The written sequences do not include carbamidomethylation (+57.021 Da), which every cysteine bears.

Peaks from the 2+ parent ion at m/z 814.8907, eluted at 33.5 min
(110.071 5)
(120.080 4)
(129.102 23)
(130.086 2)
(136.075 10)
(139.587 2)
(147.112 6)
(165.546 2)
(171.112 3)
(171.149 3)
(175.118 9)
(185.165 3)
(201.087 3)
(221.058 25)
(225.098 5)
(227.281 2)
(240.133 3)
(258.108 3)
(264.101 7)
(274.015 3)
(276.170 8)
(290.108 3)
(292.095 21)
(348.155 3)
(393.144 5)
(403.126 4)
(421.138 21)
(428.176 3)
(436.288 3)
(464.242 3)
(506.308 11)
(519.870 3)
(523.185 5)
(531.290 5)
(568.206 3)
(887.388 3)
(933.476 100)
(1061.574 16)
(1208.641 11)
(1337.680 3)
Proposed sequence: M(+31.99)GAEFKPTNDFALR [90%]
Modified residues: dioxidation on M1; Elemental formula: C71H109N19O23S; Precursor error: +0.2 ppm; Intensity explained: 74%; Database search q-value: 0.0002; Protein match: Hemin receptor (CTM53_00270, A0AAJ3VD80); Position in protein: 415-428; Organism: Prevotella intermedia; Neutral mass: 1627.767 Da
Annotated peaks: imm F = 120.080, y1 = 175.118, internal-AE = 201.087, b2 = 221.058, internal-GAE = 258.108, a3 = 264.101, internal-FK = 276.170, b3 = 292.095, internal-AEF = 348.155, a4 = 393.144, b4-H2O = 403.126, b4 = 421.138, internal-PTND = 428.176, y4 = 506.308, y9++ = 531.290, b5 = 568.206, y8 = 933.476, y9 = 1061.574, y10 = 1208.641, y11 = 1337.680

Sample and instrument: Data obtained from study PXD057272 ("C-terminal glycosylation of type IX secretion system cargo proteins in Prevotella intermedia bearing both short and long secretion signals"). Sample from Prevotella intermedia ATCC 25611 = DSM 20706. Cleavage enzyme: trypsin. Instrument used: Orbitrap Fusion Lumos.